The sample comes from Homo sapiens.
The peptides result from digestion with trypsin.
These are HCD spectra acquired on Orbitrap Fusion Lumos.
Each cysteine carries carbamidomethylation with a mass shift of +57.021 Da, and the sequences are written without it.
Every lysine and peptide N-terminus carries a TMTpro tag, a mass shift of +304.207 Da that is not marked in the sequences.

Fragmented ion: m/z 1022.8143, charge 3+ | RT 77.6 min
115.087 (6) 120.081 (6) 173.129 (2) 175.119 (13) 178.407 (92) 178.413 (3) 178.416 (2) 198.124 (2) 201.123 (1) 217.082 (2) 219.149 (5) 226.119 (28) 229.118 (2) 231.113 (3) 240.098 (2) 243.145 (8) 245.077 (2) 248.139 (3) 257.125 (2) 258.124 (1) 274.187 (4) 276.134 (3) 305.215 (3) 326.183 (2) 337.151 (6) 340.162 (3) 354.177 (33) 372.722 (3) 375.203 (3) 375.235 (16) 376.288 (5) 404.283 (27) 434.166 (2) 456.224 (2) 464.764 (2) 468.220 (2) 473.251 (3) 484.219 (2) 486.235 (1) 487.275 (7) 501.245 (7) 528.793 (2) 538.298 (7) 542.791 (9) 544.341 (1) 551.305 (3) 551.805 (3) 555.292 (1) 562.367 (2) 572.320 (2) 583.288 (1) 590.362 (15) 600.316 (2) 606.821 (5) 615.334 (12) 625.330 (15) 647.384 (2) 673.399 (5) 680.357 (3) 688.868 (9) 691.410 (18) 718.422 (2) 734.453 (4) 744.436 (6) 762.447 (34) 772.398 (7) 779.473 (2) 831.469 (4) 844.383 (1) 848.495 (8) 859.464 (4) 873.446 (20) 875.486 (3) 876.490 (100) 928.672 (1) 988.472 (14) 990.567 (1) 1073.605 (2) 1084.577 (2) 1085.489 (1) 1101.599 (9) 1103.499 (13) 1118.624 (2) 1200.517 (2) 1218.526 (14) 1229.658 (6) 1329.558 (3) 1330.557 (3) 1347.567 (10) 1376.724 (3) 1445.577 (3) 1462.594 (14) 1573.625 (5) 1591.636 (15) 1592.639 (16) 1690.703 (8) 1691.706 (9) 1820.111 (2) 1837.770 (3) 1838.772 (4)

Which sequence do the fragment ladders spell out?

Charge 3+ and m/z 1022.8143 put the neutral mass of the precursor at 3065.421 Da.

The y ladder begins at 19.018 (water plus a proton) and is read from the C-terminus:
y1 175.119: +156.101 = R
y2 274.187: +99.068 = V
y3 375.235: +101.048 = T
y4 538.298: +163.063 = Y
y5 625.330: +87.032 = S
y6 772.398: +147.068 = F
y7 873.446: +101.048 = T
y8 988.472: +115.026 = D
y9 1103.499: +115.027 = D
y10 1218.526: +115.027 = D
y11 1347.567: +129.041 = E
y12 1462.594: +115.027 = D
y13 1591.636: +129.042 = E
y14 1690.703: +99.067 = V
y15 1837.770: +147.067 = F
Final y -> MH+: 1228.66 = an unread stretch

b ions read from the N-terminal end; the starting point is a proton (1.007):
b1 404.283: +403.276 = V with the terminal +304.21
b2 590.362: +186.079 = W
b3 691.410: +101.048 = T
b4 762.447: +71.037 = A
b5 876.490: +114.043 = N
b7 1101.599: +225.109 = a gap (could be P + Q, in either order)
b8 1229.658: +128.059 = Q
b9 1376.724: +147.066 = F

Partial sequence: VWTAN[gap 225.109]QFVEDEDDDTFSYTVR.

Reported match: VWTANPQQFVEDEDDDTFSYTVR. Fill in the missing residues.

Gap 225.109 -> PQ (225.111)
Calculated mass 3065.422 Da; observed 3065.421 Da.

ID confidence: 0.99
Peak annotations: 120.081 -> Imm-F | 173.129 -> int(TV-CO) | 175.119 -> y1 | 198.124 -> int(PQ-CO) | 201.123 -> int(TV) | 217.082 -> int(DT) | 226.119 -> int(PQ) | 229.118 -> int(VE) | 245.077 -> int(ED) | 248.139 -> int(QF-CO) | 257.125 -> int(QQ) | 274.187 -> y2 | 276.134 -> int(QF) | 305.215 -> cleaved tag | 340.162 -> int(NPQ) | 354.177 -> int(PQQ) | 375.203 -> int(QFV) | 375.235 -> y3 | 376.288 -> a1 | 404.283 -> b1 | 468.220 -> int(NPQQ) | 501.245 -> int(PQQF) | 538.298 -> y4 | 562.367 -> a2 | 590.362 -> b2 | 600.316 -> int(PQQFV) | 625.330 -> y5 | 673.399 -> b3-H2O | 691.410 -> b3 | 734.453 -> a4 | 744.436 -> b4-H2O | 762.447 -> b4 | 772.398 -> y6 | 848.495 -> a5 | 859.464 -> b5-NH3 | 873.446 -> y7 | 876.490 -> b5 | 988.472 -> y8 | 1073.605 -> a7 | 1084.577 -> b7-NH3 | 1085.489 -> y9-H2O | 1101.599 -> b7 | 1103.499 -> y9 | 1200.517 -> y10-H2O | 1218.526 -> y10 | 1229.658 -> b8 | 1329.558 -> y11-H2O | 1330.557 -> y11-H2O iso1 | 1347.567 -> y11 | 1376.724 -> b9 | 1445.577 -> y12-NH3 | 1462.594 -> y12 | 1573.625 -> y13-H2O | 1591.636 -> y13 | 1592.639 -> y13 iso1 | 1690.703 -> y14 | 1691.706 -> y14 iso1 | 1837.770 -> y15 | 1838.772 -> y15 iso1